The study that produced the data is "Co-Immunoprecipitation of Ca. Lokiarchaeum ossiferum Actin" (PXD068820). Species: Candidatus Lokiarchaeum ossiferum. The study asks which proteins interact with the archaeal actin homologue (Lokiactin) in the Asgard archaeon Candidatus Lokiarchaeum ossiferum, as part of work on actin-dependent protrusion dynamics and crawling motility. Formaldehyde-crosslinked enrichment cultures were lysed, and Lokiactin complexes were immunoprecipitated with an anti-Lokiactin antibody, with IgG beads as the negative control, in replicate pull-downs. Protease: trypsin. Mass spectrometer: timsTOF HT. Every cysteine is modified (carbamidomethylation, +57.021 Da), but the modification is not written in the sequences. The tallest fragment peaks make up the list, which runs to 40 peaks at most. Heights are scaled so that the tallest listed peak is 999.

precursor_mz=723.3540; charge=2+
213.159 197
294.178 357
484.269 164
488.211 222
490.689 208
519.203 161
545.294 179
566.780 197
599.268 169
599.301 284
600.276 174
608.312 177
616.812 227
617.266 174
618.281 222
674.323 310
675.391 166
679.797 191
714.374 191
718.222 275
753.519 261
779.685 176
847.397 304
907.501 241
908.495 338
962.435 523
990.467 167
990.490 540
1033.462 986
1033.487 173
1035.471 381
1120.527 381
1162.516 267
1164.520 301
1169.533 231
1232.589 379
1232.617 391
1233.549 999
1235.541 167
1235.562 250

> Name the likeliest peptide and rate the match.
  VLAEADSM[Oxidation]GYVFK - 99%

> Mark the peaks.
213.159: b2
294.178: y2
484.269: b5
599.301: b6
617.266: y11^2
847.397: y7
962.435: y8
1033.462: y9
1162.516: y10
1233.549: y11

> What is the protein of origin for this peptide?
Glutamine synthetase (NEF87_001499, A0ABY6HRL2), residues 106 to 118.